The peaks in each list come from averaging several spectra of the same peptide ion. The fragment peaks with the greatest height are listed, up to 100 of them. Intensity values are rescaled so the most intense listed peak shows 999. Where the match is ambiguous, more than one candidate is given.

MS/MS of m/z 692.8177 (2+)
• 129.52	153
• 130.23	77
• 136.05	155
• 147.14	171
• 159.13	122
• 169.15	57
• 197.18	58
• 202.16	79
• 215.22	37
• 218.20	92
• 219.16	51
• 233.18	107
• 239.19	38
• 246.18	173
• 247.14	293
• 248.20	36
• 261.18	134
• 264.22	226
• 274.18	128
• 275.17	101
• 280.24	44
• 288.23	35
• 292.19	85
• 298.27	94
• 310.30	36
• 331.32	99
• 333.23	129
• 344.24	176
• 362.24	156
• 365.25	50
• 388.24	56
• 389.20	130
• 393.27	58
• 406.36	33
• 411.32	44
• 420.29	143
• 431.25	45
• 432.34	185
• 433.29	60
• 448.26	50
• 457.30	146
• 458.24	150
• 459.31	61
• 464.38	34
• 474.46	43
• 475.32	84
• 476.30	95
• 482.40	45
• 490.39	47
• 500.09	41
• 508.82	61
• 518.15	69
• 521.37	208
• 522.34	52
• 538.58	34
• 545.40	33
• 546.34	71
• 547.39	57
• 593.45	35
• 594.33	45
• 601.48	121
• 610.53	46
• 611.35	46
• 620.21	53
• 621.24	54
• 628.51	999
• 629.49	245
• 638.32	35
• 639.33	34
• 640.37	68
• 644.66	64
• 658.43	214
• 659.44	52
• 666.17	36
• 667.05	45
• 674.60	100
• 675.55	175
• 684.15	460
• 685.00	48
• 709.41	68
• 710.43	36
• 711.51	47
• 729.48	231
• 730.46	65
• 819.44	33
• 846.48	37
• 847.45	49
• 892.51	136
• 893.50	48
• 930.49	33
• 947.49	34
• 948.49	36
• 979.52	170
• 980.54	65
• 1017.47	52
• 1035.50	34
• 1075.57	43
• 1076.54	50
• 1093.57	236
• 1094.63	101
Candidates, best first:
- QYNSYAHTSWK 99%
Calculated monoisotopic mass: 1383.6208 Da; Matched intensity: 52%; Bond coverage: 10 of 10
Fragment assignments: 147.14 [y1] | 333.23 [y2] | 420.29 [y3] | 521.37 [y4] | 658.43 [y5] | 729.48 [y6] | 892.51 [y7] | 979.52 [y8] | 1093.57 [y9] | 628.51 [y10(2+)] | 292.19 [b2] | 406.36 [b3] | 130.23 [y1-NH3] | 640.37 [y5-H2O] | 711.51 [y6-H2O] | 1075.57 [y9-H2O] | 1076.54 [y9-NH3] | 274.18 [b2-H2O] | 388.24 [b3-H2O] | 389.20 [b3-NH3] | 475.32 [b4-H2O] | 476.30 [b4-NH3] | 638.32 [b5-H2O] | 709.41 [b6-H2O] | 846.48 [b7-H2O] | 847.45 [b7-NH3] | 947.49 [b8-H2O] | 948.49 [b8-NH3] | 1035.50 [b9-NH3] | 264.22 [a2] | 684.15 [p-H2O(2+)] | 136.05 [immonium Y] | 159.13 [immonium W] | 522.34 [y4 M+1] | 659.44 [y5 M+1] | 730.46 [y6 M+1] | 893.50 [y7 M+1] | 980.54 [y8 M+1] | 1094.63 [y9 M+1]

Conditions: Origin (species): Zea mays. Fragmentation by HCD. MS2 resolution: low (0.5 m/z tolerance).